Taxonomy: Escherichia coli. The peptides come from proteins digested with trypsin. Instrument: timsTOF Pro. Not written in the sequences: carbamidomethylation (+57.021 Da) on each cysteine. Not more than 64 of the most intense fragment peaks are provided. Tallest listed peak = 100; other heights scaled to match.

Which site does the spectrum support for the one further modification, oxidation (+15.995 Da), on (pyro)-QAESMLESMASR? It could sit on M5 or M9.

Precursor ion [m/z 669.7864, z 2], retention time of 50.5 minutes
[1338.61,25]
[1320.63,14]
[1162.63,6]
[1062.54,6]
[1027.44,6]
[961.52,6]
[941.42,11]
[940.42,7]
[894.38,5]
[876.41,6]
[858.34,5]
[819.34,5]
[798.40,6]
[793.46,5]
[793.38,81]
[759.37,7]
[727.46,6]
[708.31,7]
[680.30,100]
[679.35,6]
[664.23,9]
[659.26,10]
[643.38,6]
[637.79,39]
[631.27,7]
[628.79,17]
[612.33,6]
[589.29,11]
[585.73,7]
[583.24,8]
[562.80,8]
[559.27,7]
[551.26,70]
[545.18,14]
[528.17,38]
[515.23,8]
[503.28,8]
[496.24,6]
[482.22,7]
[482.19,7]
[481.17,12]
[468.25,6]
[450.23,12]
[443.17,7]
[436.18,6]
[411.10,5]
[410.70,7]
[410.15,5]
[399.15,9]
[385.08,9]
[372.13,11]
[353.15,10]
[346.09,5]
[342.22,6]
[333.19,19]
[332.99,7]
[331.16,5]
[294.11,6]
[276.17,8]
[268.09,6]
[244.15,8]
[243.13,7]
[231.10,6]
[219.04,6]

A fit to y5 at 551.26, y6 at 680.30 and y7 at 793.38 is obtained with M5 and not with M9. Assigned site M5: (pyro)-QAESM(ox)LESMASR.

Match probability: 99%
Marked peaks: 243.13 = LE internal; 333.19 = y3; 399.15 = b4; 528.17 = b5-H2O; 551.26 = y5; 631.27 = a6; 637.79 = prec-CH4SO 2+; 659.26 = b6; 680.30 = y6; 793.38 = y7; 940.42 = y8; 1027.44 = y9